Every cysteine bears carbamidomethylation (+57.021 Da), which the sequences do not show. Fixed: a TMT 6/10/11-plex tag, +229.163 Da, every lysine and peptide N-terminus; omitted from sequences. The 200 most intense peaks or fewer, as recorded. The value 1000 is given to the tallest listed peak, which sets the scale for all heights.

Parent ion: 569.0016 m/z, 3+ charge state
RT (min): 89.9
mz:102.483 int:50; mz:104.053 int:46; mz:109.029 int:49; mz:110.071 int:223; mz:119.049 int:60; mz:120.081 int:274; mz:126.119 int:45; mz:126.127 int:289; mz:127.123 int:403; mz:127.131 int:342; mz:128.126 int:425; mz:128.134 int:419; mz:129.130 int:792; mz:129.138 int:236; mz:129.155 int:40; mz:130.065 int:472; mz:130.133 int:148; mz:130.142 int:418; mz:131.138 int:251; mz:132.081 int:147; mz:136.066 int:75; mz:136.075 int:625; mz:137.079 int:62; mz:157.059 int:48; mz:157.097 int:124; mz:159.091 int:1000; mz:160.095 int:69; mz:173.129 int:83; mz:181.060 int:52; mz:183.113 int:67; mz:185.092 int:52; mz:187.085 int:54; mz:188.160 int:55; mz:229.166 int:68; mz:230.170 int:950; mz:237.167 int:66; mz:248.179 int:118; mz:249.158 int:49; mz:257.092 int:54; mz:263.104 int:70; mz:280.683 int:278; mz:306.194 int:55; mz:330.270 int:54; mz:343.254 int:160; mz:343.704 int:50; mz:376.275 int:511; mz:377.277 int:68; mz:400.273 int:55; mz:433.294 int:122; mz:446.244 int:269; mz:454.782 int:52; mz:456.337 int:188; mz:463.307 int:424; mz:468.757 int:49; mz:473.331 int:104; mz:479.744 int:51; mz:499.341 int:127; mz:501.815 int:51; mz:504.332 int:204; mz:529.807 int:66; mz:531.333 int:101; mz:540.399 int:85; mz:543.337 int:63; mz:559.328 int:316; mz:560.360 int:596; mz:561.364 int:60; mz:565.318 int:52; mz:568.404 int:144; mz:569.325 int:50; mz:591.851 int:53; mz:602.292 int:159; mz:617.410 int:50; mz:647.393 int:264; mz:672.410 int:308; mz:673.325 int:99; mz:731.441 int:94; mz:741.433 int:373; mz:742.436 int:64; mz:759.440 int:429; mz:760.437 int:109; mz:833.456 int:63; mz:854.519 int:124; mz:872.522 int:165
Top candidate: SEILSLWSPSK (confidence 0.99)
Modified residues: only the fixed ones | Calculated monoisotopic mass: 1703.9864 Da | Share of listed intensity explained: 67% | Species: Bos taurus | Neutral mass: 1703.983 Da | Order taken from the database: S1-E2
Interpreted peaks: reporter 126.119; reporter 126.127; reporter 127.123; reporter 127.131; reporter 128.126; reporter 128.134; reporter 129.130; reporter 129.138; reporter 130.133; reporter 130.142; reporter 131.138; int. SP-CO 157.097; W immonium 159.091; W immonium+i 160.095; int. SP 185.092; whole tag 230.170; y3^2 280.683; y1 376.275; y1+i 377.277; b2 446.244; y2 463.307; a3 531.333; y3-NH3 543.337; b3 559.328; y3 560.360; y3+i 561.364; y8-NH3^2 565.318; y4 647.393; b4 672.410; b5-H2O 741.433; b5-H2O+i 742.436; b5 759.440; b5+i 760.437; b6-H2O 854.519; b6 872.522

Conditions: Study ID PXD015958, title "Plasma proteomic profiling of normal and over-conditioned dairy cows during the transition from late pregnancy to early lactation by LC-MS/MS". This sample is of Bos taurus origin. Sample details: strain: Holstein; material: blood plasma. Digestion enzyme: trypsin. What were the spectra measured on? Q Exactive Plus.